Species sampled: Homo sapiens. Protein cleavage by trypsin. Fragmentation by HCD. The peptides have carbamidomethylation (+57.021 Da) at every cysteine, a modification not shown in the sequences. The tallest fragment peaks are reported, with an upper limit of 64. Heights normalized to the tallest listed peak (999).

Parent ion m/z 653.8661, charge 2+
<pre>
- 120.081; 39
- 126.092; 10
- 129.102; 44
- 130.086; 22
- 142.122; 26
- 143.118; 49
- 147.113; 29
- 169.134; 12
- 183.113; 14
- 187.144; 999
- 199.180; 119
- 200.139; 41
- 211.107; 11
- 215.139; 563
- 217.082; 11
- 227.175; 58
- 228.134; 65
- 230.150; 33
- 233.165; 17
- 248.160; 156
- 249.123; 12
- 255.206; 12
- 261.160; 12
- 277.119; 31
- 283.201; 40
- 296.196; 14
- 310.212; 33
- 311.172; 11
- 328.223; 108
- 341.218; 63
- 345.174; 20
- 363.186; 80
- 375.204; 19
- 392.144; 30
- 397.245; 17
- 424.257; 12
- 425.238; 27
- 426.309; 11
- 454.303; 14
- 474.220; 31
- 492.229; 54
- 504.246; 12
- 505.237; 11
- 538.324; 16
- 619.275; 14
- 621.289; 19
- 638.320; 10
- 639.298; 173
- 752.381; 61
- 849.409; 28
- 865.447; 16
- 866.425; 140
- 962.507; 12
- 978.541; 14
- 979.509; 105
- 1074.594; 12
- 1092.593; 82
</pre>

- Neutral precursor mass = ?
  1305.718 Da, i.e. (m/z − 1.00728) × 2.

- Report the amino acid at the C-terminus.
  Lysine, K.

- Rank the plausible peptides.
  TLLLNIFQ[Deamidated]DTK
Match probability: 99%

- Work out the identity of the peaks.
  imm(F) 120.081
y1-18 129.102
y1-17 130.086
y1 147.113
a2 187.144
internal LL-28 199.180
internal LN-28 200.139
b2 215.139
internal DT 217.082
internal LL 227.175
internal LN 228.134
y2-18 230.150
internal IF-28 233.165
y2 248.160
internal FQ[Deamidated]-28 249.123
internal IF 261.160
internal FQ[Deamidated] 277.119
b3-18 310.212
b3 328.223
internal LLN 341.218
y3-18 345.174
y3 363.186
internal NIF 375.204
internal FQ[Deamidated]D 392.144
internal LLLN 454.303
y4-18 474.220
y4 492.229
internal NIFQ[Deamidated] 504.246
b5-17 538.324
y5-18 621.289
y5 639.298
y6 752.381
y7 866.425
y8 979.509
y9 1092.593

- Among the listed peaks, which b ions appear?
  b2 and b3.